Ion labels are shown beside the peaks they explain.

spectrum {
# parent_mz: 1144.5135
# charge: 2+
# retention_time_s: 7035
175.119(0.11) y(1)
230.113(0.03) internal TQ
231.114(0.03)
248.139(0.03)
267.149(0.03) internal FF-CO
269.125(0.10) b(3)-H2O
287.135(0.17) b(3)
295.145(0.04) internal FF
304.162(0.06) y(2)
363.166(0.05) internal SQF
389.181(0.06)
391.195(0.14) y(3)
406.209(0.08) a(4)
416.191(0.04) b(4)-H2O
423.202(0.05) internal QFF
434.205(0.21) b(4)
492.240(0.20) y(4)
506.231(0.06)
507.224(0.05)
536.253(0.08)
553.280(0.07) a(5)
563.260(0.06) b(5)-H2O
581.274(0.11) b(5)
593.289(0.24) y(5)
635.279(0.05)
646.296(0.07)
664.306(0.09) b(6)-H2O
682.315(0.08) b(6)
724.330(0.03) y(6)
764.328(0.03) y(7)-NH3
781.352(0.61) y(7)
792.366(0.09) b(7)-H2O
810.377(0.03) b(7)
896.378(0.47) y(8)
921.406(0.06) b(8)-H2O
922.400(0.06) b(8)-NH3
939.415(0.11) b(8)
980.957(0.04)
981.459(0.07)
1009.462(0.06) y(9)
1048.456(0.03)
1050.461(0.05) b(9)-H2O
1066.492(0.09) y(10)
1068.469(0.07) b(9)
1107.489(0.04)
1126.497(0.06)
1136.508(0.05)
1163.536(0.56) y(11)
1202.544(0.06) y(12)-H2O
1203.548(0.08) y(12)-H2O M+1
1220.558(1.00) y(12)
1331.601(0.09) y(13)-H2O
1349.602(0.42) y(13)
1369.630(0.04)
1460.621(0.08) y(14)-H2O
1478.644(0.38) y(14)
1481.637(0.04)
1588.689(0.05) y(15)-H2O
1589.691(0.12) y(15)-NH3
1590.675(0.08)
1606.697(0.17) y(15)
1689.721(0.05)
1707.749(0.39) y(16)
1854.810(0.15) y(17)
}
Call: ASQFFTQEEGPGIDGMTTSER
Chance of being right: 99%
Molecular formula: C96H146N26O37S
Monoisotopic mass: 2287.0063 Da
Mass error: +2.7 ppm
Explained intensity: 89%
Bonds covered: 18 of 20
Protein: Symplekin (SYMPK, Q92797)
Protein positions: 15-35
Observed mass: 2287.012 Da
Order not fixed by the main ion series: A1-Q3

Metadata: In terms of species, the sample is from Homo sapiens. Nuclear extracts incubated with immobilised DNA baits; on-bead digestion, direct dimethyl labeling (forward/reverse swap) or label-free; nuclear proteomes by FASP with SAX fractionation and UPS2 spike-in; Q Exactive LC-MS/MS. These are HCD spectra.